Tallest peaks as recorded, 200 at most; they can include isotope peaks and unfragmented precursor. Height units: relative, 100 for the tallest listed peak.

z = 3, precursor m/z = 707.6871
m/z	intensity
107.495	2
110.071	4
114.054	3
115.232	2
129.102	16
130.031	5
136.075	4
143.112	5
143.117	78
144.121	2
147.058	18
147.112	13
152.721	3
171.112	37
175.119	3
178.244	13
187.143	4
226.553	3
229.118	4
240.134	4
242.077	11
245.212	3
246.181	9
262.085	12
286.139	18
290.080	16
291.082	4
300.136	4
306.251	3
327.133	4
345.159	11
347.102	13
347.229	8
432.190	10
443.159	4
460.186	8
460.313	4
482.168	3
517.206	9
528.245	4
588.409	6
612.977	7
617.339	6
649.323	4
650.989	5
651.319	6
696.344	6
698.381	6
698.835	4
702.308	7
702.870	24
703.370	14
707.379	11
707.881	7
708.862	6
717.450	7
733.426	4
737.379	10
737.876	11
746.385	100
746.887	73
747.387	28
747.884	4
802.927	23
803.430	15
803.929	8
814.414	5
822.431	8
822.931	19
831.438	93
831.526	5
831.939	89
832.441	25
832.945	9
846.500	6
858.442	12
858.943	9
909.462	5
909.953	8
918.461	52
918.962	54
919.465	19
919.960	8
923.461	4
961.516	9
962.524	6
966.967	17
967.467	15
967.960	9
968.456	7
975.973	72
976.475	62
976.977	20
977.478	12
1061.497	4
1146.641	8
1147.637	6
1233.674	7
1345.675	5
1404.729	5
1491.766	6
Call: GLDC(pam)GISGNSGKDEEKLTVK [90%]
Modifications: propionamide on C4 | Chemical formula: C87H149N25O34S | Precursor error: -1.2 ppm | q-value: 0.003 | Measured neutral mass: 2120.039 Da | Order not fixed by the main ion series: G1-L2, G8-N9, G11-K12
Fragment annotation: 746.385 y14++, 831.438 y16++, 831.939 y16++ M+1, 143.117 a2, 746.887 y14++ M+1, 975.973 y18++, 976.475 y18++ M+1, 918.962 y17++ M+1, 918.461 y17++, 171.112 b2, 747.387 y14++ M+2, 832.441 y16++ M+2, 702.870 y13++, 802.927 y15++, 976.977 y18++ M+2, 919.465 y17++ M+2, 822.931 y16-NH3++, 286.139 b3, 966.967 y18-H2O++, 290.080 internal-DC(pam), 129.102 y1-H2O, 803.430 y15++ M+1, 967.467 y18-H2O++ M+1, 703.370 y13++ M+1, 347.102 internal-DC(pam)G, 147.112 y1, 977.478 y18++ M+3, 262.085 internal-DC(pam)-CO, 737.876 y14-NH3++, 345.159 internal-C(pam)GI, 432.190 a4, 737.379 y14-H2O++, 961.516 y8, 967.960 y18-H2O++ M+2, 517.206 b5, 246.181 y2, 832.945 y16++ M+3, 822.431 y16-H2O++, 1146.641 y10, 347.229 y3, 909.953 y17-NH3++, 460.186 b4, 803.929 y15++ M+2, 919.960 y17++ M+3, 1233.674 y11, 717.450 y6, 968.456 y18-H2O++ M+3, 846.500 y7, 962.524 y8 M+1, 617.339 y11++, 651.319 y18+++ M+1, 1147.637 y10 M+1, 588.409 y5, 1491.766 y14, 909.462 y17-H2O++, 650.989 y18+++, 1404.729 y13, 747.884 y14++ M+3, 229.118 internal-LD, 460.313 y4, 291.082 internal-DC(pam) M+1, 144.121 a2 M+1

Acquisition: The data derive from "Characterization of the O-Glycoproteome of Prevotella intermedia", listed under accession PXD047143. Species sampled: Prevotella intermedia ATCC 25611 = DSM 20706. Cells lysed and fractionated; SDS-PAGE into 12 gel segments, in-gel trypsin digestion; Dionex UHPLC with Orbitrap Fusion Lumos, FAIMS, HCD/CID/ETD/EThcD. Experimental condition: strain: ATCC 25611. For digestion, trypsin was used. The spectra were recorded on Orbitrap Fusion Lumos.